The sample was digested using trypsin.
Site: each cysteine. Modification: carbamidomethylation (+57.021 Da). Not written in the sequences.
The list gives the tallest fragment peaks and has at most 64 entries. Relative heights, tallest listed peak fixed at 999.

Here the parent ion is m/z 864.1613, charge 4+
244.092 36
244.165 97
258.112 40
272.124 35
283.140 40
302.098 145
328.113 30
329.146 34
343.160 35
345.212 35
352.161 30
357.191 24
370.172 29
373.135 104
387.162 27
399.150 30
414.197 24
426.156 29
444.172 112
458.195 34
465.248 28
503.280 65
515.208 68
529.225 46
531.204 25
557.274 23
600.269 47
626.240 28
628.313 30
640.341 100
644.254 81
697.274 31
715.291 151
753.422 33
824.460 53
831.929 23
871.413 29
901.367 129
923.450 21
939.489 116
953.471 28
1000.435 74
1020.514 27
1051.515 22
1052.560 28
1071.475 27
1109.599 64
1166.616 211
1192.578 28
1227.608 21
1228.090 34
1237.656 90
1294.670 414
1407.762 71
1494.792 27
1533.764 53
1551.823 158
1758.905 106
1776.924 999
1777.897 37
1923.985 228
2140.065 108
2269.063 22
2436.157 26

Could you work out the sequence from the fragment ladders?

From precursor m/z 864.1613 and charge 4+, the neutral mass comes to 3452.616 Da.

y series, C-terminal end first, starting from the mass of water plus a proton (19.018):
y2 244.165: +225.147 = a gap that may be K + P (this step gives no order)
y3 345.212: +101.047 = T
y5 503.280: +158.068 = a gap that may be A + S, or G + T (this step gives no order)
y6 640.341: +137.061 = H
y7 753.422: +113.081 = L/I
y8 824.460: +71.038 = A
y9 939.489: +115.029 = D
y10 1052.560: +113.071 = L/I
y11 1109.599: +57.039 = G
y12 1166.616: +57.017 = G
y13 1237.656: +71.040 = A
y14 1294.670: +57.014 = G
y15 1407.762: +113.092 = L/I
y16 1494.792: +87.030 = S
y17 1551.823: +57.031 = G
y19 1776.924: +225.101 = a gap that may be P + Q (this step gives no order)
y20 1923.985: +147.061 = F
y22 2140.065: +216.080 = a gap that may be D + T, or E + S (this step gives no order)
Whole peptide (MH+) minus the last y ion: 1313.56 = an unread stretch

b ions in order from the N-terminus, measured from a proton (1.007):
b 302.098: +301.091 = a gap that may be D + W (this step gives no order)
b 373.135: +71.037 = A
b 444.172: +71.037 = A
b 515.208: +71.036 = A
b 644.254: +129.046 = E
b 715.291: +71.037 = A
b 901.367: +186.076 = W
b 1000.435: +99.068 = V
b 1071.475: +71.040 = A

Given the precursor mass, the b ion at 1071.475 and the y ion at 2140.065 break bonds that are 243.09 apart: a gap that may be D + Q, or E + N, or G + W (this step gives no order)

Combined: <gap 301.091>AAAEAWVA<gap 243.09><gap 216.080>F<gap 225.101>GSLGAGGLDALH<gap 158.068>T<gap 225.147>. These steps give only the mass of each gap. I and L are not distinguished.

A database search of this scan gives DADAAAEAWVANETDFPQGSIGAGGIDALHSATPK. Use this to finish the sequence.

DAD accounts for the 301.091 gap (calc. 301.091).
NE accounts for the 243.09 gap (calc. 243.086).
TD accounts for the 216.080 gap (calc. 216.075).
PQ accounts for the 225.101 gap (calc. 225.111).
SA accounts for the 158.068 gap (calc. 158.069).
PK accounts for the 225.147 gap (calc. 225.148).
The peptide's calculated mass is 3452.612 Da.

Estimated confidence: very strong
Peak identities:
| m/z | ion |
|---|---|
| 244.165 | y2 +PK |
| 345.212 | y3 +T |
| 503.280 | y5 +SA |
| 640.341 | y6 +H |
| 753.422 | y7 +L |
| 824.460 | y8 +A |
| 939.489 | y9 +D |
| 1052.560 | y10 +I |
| 1109.599 | y11 +G |
| 1166.616 | y12 +G |
| 1237.656 | y13 +A |
| 1294.670 | y14 +G |
| 1407.762 | y15 +I |
| 1494.792 | y16 +S |
| 1551.823 | y17 +G |
| 1776.924 | y19 +PQ |
| 1923.985 | y20 +F |
| 2140.065 | y22 +TD |
| 1227.608 | y25++ +ANE |
| 1051.515 | y32+++ |
| 302.098 | b3 +DAD |
| 373.135 | b4 +A |
| 444.172 | b5 +A |
| 515.208 | b6 +A |
| 644.254 | b7 +E |
| 715.291 | b8 +A |
| 901.367 | b9 +W |
| 1000.435 | b10 +V |
| 1071.475 | b11 +A |
| 831.929 | y18-NH3++ |
| 1758.905 | y19-H2O |
| 2436.157 | y25-H2O |
| 426.156 | b5-H2O |
| 626.240 | b7-H2O |
| 697.274 | b8-H2O |
| 244.092 | int NE |
| 272.124 | int AAE |
| 283.140 | int PQG |
| 329.146 | int ADAA |
| 343.160 | int AAAE |
| 357.191 | int AWV |
| 370.172 | int PQGS |
| 414.197 | int VANE |